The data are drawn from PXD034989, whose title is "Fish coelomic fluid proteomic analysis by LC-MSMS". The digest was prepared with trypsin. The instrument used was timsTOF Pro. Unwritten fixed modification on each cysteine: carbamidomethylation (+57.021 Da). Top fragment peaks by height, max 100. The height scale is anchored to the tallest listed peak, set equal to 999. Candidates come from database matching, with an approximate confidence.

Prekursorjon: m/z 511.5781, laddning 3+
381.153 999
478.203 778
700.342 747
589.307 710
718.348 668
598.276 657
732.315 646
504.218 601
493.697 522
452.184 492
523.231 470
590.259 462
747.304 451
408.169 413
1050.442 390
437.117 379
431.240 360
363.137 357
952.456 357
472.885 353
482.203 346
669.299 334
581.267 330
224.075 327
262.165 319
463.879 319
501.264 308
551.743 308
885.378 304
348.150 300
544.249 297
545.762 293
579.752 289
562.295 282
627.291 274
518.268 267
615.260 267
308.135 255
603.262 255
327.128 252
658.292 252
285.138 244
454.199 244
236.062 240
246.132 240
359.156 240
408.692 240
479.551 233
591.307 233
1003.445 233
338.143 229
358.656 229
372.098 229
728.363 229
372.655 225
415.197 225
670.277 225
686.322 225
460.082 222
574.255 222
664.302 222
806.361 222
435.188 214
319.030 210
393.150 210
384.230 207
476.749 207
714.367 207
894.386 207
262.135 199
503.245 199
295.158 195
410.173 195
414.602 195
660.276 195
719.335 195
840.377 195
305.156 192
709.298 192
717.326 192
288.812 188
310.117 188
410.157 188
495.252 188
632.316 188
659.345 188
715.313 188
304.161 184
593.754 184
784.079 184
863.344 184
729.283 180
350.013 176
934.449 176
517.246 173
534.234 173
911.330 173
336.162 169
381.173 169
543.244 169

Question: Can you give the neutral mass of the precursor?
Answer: 1531.712 Da, from (m/z − 1.00728) × 3.

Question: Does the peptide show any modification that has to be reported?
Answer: No, none to report.

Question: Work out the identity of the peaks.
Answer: y3 at 431.240, y4 at 518.268, y5 at 589.307, y5^2 at 295.158, y6 at 718.348, y8 at 952.456, y11^2 at 598.276, y13^2 at 717.326, b6 at 581.267, b11^2 at 551.743, y6-H2O at 700.342, y8-H2O at 934.449, y9-H2O^2 at 503.245, y12-NH3^2 at 658.292

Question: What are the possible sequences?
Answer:
- VTHDGAPHEASFHK: 99%

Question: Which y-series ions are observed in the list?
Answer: y3, y4, y5, y6, y8, y11 and y13.

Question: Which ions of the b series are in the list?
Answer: b6 and b11.

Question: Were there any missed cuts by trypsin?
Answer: None present.